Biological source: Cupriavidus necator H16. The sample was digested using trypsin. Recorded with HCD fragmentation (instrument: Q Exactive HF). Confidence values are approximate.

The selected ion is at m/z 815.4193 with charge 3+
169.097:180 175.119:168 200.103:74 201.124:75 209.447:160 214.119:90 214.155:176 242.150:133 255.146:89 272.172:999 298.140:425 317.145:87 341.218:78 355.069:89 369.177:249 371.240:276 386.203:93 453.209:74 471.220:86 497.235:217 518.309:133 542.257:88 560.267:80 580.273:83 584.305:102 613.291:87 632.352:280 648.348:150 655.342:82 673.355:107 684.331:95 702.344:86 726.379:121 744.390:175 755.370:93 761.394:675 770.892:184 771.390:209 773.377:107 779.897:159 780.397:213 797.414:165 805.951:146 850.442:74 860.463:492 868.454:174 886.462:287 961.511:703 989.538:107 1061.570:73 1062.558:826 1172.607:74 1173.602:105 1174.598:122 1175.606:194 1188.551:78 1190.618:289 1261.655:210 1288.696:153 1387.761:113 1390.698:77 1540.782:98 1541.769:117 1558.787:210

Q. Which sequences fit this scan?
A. ISTGATAAAAAPAEAQTTVENFVPR
Match probability: 99%

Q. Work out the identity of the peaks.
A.
169.097  int(AP)
175.119  y1
200.103  int(AQ)
201.124  b2
214.119  int(AAA)
255.146  y2-17
272.172  y2
298.140  int(PAE)
317.145  int(STGA)
369.177  int(APAE)
371.240  y3
497.235  int(PAEAQ)
518.309  y4
584.305  b7-18
632.352  y5
655.342  b8-18
673.355  b8
726.379  b9-18
744.390  b9
761.394  y6
770.892  y14-18^2+
771.390  y14-17^2+
779.897  y14^2+
780.397  y14^2+ M+1
797.414  b10-18
860.463  y7
868.454  b11-18
886.462  b11
961.511  y8
1062.558  y9
1172.607  y10-18
1173.602  y10-18 M+1
1174.598  y10-18 M+2
1190.618  y10
1261.655  y11
1390.698  y12
1540.782  y14-18
1541.769  y14-17
1558.787  y14

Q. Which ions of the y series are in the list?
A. y1, y2, y3, y4, y5, y6, y7, y8, y9, y10, y11, y12 and y14.

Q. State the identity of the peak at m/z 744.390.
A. The peak at m/z 744.390 belongs to b9, i.e. the first 9 residues (ISTGATAAA), charge 1+.